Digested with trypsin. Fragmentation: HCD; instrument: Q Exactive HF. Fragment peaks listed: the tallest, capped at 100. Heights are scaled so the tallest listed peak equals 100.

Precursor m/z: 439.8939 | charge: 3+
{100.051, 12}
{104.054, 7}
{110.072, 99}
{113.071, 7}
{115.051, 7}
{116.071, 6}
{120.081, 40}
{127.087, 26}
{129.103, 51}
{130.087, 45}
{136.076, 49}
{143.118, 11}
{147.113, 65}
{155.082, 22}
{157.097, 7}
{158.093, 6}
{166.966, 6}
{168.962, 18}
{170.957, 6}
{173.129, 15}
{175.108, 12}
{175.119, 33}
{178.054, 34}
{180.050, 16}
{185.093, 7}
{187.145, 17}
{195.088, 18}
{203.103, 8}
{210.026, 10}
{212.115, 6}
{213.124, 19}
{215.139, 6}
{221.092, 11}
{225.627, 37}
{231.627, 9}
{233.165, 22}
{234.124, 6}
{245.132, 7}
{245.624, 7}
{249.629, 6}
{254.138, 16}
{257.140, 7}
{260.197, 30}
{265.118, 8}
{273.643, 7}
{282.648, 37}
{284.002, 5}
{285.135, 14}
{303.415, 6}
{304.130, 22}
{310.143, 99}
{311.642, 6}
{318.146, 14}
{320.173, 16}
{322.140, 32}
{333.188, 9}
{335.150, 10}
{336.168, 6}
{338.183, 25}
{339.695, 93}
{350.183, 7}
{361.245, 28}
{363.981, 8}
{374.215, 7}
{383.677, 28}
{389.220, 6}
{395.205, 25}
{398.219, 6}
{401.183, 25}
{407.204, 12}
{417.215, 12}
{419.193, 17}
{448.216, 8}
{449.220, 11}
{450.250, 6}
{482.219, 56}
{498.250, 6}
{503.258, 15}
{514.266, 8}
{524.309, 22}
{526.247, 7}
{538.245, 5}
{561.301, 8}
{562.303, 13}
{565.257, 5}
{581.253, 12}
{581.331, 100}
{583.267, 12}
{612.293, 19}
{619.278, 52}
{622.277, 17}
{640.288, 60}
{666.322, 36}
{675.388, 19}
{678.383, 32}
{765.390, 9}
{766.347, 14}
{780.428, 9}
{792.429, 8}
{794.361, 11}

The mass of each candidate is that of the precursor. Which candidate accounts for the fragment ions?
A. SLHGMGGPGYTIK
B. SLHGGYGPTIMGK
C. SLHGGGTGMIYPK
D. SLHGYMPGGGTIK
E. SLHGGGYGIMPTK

A
The number of matched b and y ions is 14 for A, 3 for B, 3 for C, 5 for D and 3 for E.

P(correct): 99%
Fragment ions:
m/z 104.05: Imm-M
m/z 110.07: Imm-H
m/z 129.10: y1-H2O
m/z 130.09: y1-NH3
m/z 136.08: Imm-Y
m/z 147.11: y1
m/z 173.13: a2
m/z 260.20: y2
m/z 304.13: GYT-H2O internal
m/z 311.64: b7-H2O(2+)
m/z 318.15: PGY internal
m/z 320.17: b3-H2O
m/z 322.14: GYT internal
m/z 338.18: b3
m/z 339.70: y6(2+)
m/z 361.25: y3
m/z 395.21: b4
m/z 419.19: PGYT internal
m/z 498.25: a5
m/z 524.31: y4
m/z 526.25: b5
m/z 565.26: b6-H2O
m/z 581.33: y5
m/z 583.27: b6
m/z 612.29: a7
m/z 622.28: b7-H2O
m/z 640.29: b7
m/z 678.38: y6
m/z 792.43: y8
m/z 794.36: b9